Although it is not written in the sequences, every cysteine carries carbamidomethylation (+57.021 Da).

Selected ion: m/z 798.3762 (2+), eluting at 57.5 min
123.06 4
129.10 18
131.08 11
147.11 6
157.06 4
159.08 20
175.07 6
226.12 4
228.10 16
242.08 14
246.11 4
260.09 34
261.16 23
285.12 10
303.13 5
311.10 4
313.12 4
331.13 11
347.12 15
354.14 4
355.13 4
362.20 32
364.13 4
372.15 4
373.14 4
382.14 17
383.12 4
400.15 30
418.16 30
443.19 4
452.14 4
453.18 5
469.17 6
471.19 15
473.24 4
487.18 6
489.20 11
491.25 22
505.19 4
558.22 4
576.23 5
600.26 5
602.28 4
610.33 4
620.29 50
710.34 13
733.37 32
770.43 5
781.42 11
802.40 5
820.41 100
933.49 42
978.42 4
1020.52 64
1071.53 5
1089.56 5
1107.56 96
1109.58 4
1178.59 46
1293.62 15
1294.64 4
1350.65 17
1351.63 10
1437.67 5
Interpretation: ASSGDASSLSIEETNK (almost certain)
Chemical formula: C63H106N18O30; Share of listed intensity explained: 85%; Protein match: U4/U6.U5 tri-snRNP-associated protein 1 (Sart1, Q9Z315); Location: 110-125; Precursor neutral mass: 1594.738 Da; Order not fixed by the main ion series: A1-S2
Fragment ions:
123.06 4 ?
129.10 18 y1-H2O
131.08 11 a2
147.11 6 y1
157.06 4 int(SS-H2O)
159.08 20 b2
175.07 6 int(SS)
226.12 4 ?
228.10 16 b3-H2O
242.08 14 int(SGD-H2O)
246.11 4 b3
260.09 34 int(SGD)
261.16 23 y2
285.12 10 b4-H2O
303.13 5 b4
311.10 4 ?
313.12 4 ?
331.13 11 int(SGDA)
347.12 15 int(SSGD)
354.14 4 ?
355.13 4 ?
362.20 32 y3
364.13 4 ?
372.15 4 ?
373.14 4 ?
382.14 17 ?
383.12 4 ?
400.15 30 b5-H2O
418.16 30 b5
443.19 4 ?
452.14 4 ?
453.18 5 ?
469.17 6 ?
471.19 15 b6-H2O
473.24 4 y4-H2O
487.18 6 ?
489.20 11 b6
491.25 22 y4
505.19 4 ?
558.22 4 b7-H2O
576.23 5 b7
600.26 5 ?
602.28 4 y5-H2O
610.33 4 ?
620.29 50 y5
710.34 13 y14-H2O++
733.37 32 y6
770.43 5 ?
781.42 11 ?
802.40 5 y7-H2O
820.41 100 y7
933.49 42 y8
978.42 4 ?
1020.52 64 y9
1071.53 5 ?
1089.56 5 ?
1107.56 96 y10
1109.58 4 ?
1178.59 46 y11
1293.62 15 y12
1294.64 4 ?
1350.65 17 y13
1351.63 10 ?
1437.67 5 y14

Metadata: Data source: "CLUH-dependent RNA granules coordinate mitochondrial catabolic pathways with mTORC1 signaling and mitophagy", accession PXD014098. Organism: Mus musculus. The study asks how the mRNA-binding protein CLUH organises mitochondrial metabolism in liver cells in response to nutrients. Label-free proteomics compared primary hepatocytes from liver-specific Cluh knockout mice and wild-type littermates, under basal glucose-rich medium and after 2 h of HBSS starvation. Conditions of this sample: material: primary hepatocytes; genotype: liver-specific Cluh knockout. enzyme=trypsin. Spectra were acquired by HCD fragmentation; the instrument was Q Exactive.